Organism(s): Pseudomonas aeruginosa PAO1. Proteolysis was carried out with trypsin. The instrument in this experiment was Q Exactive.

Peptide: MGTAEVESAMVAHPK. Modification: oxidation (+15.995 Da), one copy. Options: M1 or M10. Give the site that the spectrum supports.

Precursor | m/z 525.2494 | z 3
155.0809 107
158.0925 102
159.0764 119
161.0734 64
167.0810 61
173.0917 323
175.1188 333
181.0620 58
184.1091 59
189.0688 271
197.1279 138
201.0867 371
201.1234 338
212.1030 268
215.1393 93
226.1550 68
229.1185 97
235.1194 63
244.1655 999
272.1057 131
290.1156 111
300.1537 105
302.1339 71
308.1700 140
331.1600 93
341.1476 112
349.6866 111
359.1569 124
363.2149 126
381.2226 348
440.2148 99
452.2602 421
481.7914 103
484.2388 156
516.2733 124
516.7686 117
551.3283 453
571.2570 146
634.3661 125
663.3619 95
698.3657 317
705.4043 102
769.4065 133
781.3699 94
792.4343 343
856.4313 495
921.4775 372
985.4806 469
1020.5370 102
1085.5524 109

Site: M10. Peptide: MGTAEVESAM(+15.99)VAHPK. The evidence from y6 at 698.3657, y8 at 856.4313 and y9 at 985.4806 fits M10 and not M1.

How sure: 0.99
Annotation: y2 = 244.1655 | y8 = 856.4313 | y9 = 985.4806 | y5 = 551.3283 | y4 = 452.2602 | y9-CH4SO = 921.4775 | internal-AE = 201.0867 | y3 = 381.2226 | y8-CH4SO = 792.4343 | internal-EV-CO = 201.1234 | internal-TA = 173.0917 | y6 = 698.3657 | b2 = 189.0688 | y9-H2O²⁺ = 484.2388 | b6-H2O = 571.2570 | internal-VAH = 308.1700 | y7 = 769.4065 | b3-H2O = 272.1057 | y3-H2O = 363.2149 | y6-CH4SO = 634.3661 | internal-GTAE = 359.1569 | internal-GT = 159.0764 | y6²⁺ = 349.6866 | b3 = 290.1156 | internal-TA-H2O = 155.0809 | internal-AEV = 300.1537 | y7-CH4SO = 705.4043 | internal-EV = 229.1185 | internal-TAE = 302.1339 | y2-H2O = 226.1550 | a2 = 161.0734 | internal-HP = 235.1194